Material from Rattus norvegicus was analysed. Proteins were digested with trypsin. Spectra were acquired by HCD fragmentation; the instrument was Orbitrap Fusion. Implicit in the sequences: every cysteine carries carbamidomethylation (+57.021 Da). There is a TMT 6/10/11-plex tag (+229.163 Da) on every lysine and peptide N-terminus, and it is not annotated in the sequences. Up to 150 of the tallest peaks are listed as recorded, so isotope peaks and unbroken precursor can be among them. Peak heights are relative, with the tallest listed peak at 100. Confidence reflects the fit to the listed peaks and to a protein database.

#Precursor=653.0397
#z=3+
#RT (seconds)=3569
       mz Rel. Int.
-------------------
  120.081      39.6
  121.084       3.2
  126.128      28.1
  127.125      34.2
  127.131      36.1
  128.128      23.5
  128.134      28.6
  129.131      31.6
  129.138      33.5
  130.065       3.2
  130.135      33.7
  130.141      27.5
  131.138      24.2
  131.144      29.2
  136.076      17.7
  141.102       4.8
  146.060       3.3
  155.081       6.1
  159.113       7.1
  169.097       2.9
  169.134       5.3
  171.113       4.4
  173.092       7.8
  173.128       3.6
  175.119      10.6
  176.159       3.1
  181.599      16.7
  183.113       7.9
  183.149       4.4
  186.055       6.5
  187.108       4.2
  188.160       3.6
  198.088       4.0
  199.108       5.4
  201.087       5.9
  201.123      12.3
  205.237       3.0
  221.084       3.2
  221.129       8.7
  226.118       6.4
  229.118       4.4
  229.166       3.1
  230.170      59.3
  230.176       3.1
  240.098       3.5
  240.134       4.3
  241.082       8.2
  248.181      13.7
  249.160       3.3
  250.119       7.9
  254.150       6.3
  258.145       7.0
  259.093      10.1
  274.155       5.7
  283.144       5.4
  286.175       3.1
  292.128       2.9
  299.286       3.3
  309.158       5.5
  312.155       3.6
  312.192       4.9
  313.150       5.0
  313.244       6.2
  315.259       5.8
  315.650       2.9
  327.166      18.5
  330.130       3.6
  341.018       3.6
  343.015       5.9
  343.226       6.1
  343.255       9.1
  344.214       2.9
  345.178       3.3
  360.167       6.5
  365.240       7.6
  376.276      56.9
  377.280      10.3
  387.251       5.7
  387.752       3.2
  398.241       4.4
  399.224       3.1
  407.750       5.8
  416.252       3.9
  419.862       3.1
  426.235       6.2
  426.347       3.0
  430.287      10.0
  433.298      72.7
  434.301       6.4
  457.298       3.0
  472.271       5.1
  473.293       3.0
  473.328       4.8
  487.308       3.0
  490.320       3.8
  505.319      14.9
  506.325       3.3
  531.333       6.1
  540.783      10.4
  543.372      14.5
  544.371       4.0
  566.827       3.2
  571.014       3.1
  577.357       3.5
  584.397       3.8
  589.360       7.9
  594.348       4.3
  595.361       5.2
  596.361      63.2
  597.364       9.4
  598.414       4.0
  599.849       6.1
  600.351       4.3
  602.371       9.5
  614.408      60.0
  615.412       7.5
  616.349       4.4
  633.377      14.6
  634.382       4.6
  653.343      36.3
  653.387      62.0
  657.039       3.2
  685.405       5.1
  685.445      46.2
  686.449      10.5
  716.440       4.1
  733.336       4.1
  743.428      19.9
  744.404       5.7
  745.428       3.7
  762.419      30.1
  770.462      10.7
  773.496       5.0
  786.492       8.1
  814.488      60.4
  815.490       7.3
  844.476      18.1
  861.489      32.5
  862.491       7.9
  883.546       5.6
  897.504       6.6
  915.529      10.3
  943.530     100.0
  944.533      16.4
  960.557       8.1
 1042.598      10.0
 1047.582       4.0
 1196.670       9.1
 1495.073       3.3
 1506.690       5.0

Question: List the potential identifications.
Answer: LSLAAEEVATFYGK, 99%

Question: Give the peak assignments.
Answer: immonium F 120.081, immonium F M+1 121.084, reporter ion 126.128, reporter ion 127.125, reporter ion 127.131, reporter ion 128.128, reporter ion 128.134, reporter ion 129.131, reporter ion 129.138, reporter ion 130.135, reporter ion 130.141, reporter ion 131.138, reporter ion 131.144, immonium Y 136.076, int. AT-H2O 155.081, int. VA 171.113, int. AT 173.092, int. SL-CO 173.128, int. SL-H2O 183.113, int. AE 201.087, int. SL 201.123, int. EV 229.118, intact tag 230.170, int. EE-H2O 241.082, int. EE 259.093, a1+ 315.259, int. AEE 330.130, b1+ 343.255, y1+ 376.276, y1+ M+1 377.280, b2+ 430.287, y2+ 433.298, y2+ M+1 434.301, b3+ 543.372, b3+ M+1 544.371, y3+ 596.361, y3+ M+1 597.364, b4+ 614.408, b4+ M+1 615.412, b5+ 685.445, b5+ M+1 686.449, y4+ 743.428, a6+ 786.492, b6+ 814.488, b6+ M+1 815.490, y5+ 844.476, y6-H2O+ 897.504, a7+ 915.529, b7+ 943.530, b7+ M+1 944.533, b8+ 1042.598, b10-H2O+ 1196.670

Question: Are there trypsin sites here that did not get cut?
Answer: The peptide contains none.